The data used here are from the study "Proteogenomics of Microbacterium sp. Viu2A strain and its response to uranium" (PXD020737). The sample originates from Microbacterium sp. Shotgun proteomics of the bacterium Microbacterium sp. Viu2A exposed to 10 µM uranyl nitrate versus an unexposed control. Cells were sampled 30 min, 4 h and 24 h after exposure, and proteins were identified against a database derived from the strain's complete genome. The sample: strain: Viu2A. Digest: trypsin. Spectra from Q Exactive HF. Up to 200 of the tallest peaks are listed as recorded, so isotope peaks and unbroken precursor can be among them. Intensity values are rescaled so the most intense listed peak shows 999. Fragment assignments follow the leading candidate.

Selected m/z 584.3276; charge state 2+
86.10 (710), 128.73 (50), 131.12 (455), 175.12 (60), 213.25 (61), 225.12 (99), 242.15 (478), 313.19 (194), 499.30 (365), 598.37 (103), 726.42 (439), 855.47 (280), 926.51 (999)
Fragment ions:
y1 +R	175.12
y9	855.47
y10 +A	926.51
b3 +GIA	242.15
b4 +A	313.19
immonium L/I	86.10
Rank 1: GIAAAAAADPIAR
Est. probability: 90%
Next best: none in contention
PTMs: none
Chemical formula: C50H86N16O16
Precursor error: -0.1 ppm
Backbone bonds with an ion: 3 of 12
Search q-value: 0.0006
Source protein: ROK family protein (PWF71_17055, A0AAJ5VB29)